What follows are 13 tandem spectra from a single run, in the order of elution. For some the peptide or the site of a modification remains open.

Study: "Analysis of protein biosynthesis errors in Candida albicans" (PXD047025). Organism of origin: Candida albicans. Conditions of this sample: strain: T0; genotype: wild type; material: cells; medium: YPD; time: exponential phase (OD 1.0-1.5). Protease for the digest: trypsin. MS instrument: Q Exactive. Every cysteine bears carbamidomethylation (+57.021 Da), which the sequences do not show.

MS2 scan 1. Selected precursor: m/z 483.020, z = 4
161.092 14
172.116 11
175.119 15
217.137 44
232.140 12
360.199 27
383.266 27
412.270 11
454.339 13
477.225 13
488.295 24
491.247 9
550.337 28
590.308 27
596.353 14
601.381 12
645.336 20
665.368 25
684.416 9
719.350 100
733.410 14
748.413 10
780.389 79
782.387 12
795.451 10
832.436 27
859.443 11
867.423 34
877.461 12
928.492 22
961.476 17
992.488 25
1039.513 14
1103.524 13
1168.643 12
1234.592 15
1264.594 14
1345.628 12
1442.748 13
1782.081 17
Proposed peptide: VKLLIQNQDEM[Oxidation]IKQGR
P(correct): 99%
Ion assignments: y1 175.119; y2 232.140; y3 360.199; y4 488.295; y5 601.381; y6 748.413; y7 877.461; y8 992.488; y10 1234.592; b4 454.339; y6-CH4SO 684.416; y7-H2O 859.443; y8-CH4SO 928.492; y9-NH3 1103.524; y11-NH3 1345.628

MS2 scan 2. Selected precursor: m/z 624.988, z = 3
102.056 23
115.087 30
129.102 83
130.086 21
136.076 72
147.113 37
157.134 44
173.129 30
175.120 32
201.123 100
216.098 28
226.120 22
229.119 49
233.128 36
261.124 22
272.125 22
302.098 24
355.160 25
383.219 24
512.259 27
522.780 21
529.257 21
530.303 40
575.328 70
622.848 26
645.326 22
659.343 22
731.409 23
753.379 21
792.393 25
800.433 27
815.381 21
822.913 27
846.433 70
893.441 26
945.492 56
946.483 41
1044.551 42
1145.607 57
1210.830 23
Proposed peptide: VEEGDVVTVGQCRPISK
P(correct): 90%
Ion assignments: y1 147.113; y8 945.492; y9 1044.551; y9(2+) 522.780; y10 1145.607; y11(2+) 622.848; y15(2+) 822.913; b2 229.119; y1-H2O 129.102; y1-NH3 130.086; a2 201.123; int GDV 272.125; int EGD 302.098; imm(E) 102.056

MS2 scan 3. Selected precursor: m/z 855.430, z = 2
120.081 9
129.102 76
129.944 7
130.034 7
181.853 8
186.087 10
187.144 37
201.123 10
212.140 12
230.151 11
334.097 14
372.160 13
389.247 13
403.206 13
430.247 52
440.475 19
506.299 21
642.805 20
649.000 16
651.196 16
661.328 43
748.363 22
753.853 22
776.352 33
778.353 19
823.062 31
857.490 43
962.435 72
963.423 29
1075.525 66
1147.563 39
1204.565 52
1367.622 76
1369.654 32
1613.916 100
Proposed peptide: TIKYEIWDTAGQER
P(correct): 99%
Ion assignments: y6 661.328; y7 776.352; y8 962.435; y9 1075.525; y10 1204.565; y11 1367.622; y12(2+) 748.363; b4 506.299; a2 187.144

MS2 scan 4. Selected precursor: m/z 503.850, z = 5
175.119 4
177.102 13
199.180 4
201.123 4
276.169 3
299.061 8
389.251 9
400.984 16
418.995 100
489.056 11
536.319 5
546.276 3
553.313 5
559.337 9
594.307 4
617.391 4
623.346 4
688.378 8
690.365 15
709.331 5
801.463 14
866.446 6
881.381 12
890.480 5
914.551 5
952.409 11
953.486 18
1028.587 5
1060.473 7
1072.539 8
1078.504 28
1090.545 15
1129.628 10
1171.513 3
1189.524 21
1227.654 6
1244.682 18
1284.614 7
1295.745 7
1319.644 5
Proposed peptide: ATAGDTHLGGQDFDTNLLEHFKK
P(correct): 90%
Ion assignments: y4 559.337; y5 688.378; y6 801.463; y7 914.551; y8 1028.587; y9 1129.628; y10 1244.682; y10-NH3 1227.654
Probable co-eluting peptide: GFNPHSGWSFITR (3+), giving y1 175.119; y2 276.169; y3 389.251; y4 536.319; y8 953.486; y9 1090.545

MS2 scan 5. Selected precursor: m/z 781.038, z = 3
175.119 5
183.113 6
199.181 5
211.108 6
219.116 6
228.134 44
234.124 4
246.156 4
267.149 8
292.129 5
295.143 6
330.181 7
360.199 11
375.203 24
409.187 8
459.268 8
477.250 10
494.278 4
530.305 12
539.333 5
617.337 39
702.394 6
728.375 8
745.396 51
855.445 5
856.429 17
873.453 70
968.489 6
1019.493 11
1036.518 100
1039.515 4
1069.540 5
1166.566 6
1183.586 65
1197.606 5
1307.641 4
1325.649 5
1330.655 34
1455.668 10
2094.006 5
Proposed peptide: M[Oxidation]VPTKPM[Oxidation]CVEAFTDYPPLGR
P(correct): 60%
Ion assignments: y1 175.119; y5 539.333; y6 702.394; b2-CH4SO 183.113; a2 219.116

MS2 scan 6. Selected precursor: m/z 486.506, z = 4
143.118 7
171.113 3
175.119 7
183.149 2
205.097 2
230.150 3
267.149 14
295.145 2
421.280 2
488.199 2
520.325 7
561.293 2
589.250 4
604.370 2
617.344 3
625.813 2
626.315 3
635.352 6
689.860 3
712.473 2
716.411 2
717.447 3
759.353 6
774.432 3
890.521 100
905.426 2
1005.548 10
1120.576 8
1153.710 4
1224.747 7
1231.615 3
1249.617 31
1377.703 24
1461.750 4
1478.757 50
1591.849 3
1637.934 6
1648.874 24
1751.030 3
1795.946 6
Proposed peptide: FFGLTKEDDVRDFVVR
P(correct): 99%
Ion assignments: y1 175.119; y4 520.325; y5 635.352; y7 890.521; y8 1005.548; y9 1120.576; y10 1249.617; y11 1377.703; y12 1478.757; y13 1591.849; y14 1648.874; y15 1795.946; b2 295.145; y5-H2O 617.344; y6-NH3 774.432; y10-H2O 1231.615; a2 267.149; int GL-CO 143.118; int GL 171.113; int FG 205.097; int TK 230.150; int KEDD 488.199

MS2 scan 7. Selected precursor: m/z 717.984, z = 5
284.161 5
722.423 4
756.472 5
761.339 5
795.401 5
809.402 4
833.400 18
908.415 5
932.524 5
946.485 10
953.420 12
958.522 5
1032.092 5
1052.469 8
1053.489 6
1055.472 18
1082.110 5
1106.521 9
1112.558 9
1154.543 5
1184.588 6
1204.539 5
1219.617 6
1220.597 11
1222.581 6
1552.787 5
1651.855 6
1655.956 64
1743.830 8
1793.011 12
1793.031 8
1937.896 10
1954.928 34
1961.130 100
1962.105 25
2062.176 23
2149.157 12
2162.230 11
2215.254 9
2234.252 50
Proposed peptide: GTLEGHNGWVTSLATTPAHPDLLLSGSRDKTLIK
P(correct): 60%
Ion assignments: y15 1655.956; y16 1793.031; y17(2+) 932.524; y18 1961.130; y19 2062.176; y20(2+) 1082.110; y21 2234.252

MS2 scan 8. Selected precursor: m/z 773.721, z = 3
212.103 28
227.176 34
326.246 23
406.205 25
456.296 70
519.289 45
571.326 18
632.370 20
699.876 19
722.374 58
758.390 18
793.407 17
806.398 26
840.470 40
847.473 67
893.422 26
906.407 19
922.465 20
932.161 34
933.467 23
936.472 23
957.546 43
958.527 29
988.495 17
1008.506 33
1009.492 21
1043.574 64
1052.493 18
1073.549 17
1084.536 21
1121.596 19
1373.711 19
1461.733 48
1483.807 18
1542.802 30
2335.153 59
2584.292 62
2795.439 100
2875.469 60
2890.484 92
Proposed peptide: DKAPYSDELEQPVYLDPLAR
P(correct): 90%
Ion assignments: y4 456.296; y5 571.326; y7 847.473; y9 1043.574; y13 1542.802; b8 906.407

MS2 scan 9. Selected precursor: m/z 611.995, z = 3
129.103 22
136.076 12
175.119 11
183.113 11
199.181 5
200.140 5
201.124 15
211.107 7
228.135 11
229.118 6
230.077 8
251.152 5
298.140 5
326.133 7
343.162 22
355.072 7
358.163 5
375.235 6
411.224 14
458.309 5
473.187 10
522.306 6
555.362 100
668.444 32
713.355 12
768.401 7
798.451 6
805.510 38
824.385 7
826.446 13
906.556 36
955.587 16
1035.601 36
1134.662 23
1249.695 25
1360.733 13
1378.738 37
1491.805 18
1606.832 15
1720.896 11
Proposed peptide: LNDIEDVETHLPGLLR
P(correct): 99%
Ion assignments: y1 175.119; y4 458.309; y5 555.362; y6 668.444; y7 805.510; y8 906.556; y9 1035.601; y10 1134.662; y11 1249.695; y12 1378.738; y13 1491.805; y14 1606.832; y15 1720.896; b2 228.135; b3 343.162; y12-H2O 1360.733; b2-NH3 211.107; b3-NH3 326.133; a2 200.140; int DI-CO 201.124; int DI 229.118; int ND 230.077; int HL 251.152; int DIE 358.163; int DIED 473.187

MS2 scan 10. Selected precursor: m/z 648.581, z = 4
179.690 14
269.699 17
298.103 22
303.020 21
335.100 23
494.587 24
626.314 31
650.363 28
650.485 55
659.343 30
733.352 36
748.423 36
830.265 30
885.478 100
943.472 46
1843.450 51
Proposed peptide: VVNDTFGIEEGLMTTVHSITATQK
P(correct): 60%
Ion assignments: y7 748.423; y8 885.478; y12(2+) 659.343; b7 733.352

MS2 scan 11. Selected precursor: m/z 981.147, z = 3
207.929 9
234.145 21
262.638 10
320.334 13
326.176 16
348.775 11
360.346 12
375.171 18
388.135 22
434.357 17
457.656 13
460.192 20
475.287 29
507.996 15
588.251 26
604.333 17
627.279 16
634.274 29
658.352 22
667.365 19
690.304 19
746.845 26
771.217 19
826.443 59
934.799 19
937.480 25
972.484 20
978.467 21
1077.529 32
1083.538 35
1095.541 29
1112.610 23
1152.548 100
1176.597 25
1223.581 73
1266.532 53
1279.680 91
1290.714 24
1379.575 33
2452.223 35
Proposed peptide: NM[Oxidation]ITGTSQADCAILIIAGGTGEFEAGISK
P(correct): 90%
Ion assignments: y2 234.145; y5 475.287; y6 604.333; y9 937.480; y11 1095.541; y12 1152.548; y13 1223.581; b3 375.171; b6 634.274; b12 1266.532; b13 1379.575; y11-H2O 1077.529

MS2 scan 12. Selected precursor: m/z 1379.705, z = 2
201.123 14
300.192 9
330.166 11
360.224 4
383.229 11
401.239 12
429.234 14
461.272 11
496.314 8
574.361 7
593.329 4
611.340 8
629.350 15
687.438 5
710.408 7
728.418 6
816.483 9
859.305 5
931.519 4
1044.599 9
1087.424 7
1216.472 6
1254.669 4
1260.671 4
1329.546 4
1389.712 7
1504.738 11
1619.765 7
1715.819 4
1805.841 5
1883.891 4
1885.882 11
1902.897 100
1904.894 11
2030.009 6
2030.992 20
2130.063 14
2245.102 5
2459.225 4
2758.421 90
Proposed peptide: SIVTLDVKPWDDETDLDELLTNVK
P(correct): 99%
Ion assignments: y3 360.224; y4 461.272; y5 574.361; y6 687.438; y7 816.483; y9 1044.599; y11 1260.671; y12 1389.712; y13 1504.738; y14 1619.765; y15 1805.841; y16 1902.897; y17 2030.992; y18 2130.063; y19 2245.102; y21 2459.225; b2 201.123; b3 300.192; b4 401.239; b6 629.350; b7 728.418; b11 1254.669; y16-NH3 1885.882; b4-H2O 383.229; b5-H2O 496.314; b6-H2O 611.340; b7-H2O 710.408; p 2758.421; int TLD 330.166; int VTLD 429.234

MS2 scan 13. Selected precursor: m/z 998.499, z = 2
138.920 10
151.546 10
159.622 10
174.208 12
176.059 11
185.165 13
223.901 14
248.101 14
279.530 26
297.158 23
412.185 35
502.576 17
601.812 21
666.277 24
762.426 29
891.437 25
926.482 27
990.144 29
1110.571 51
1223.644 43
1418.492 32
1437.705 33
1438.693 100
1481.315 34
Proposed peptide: DVPAQDFINAYAQFLQR
P(correct): 90%
Ion assignments: y6 762.426; y9 1110.571; y10 1223.644; y15(2+) 891.437; int PAQ 297.158; int PAQD 412.185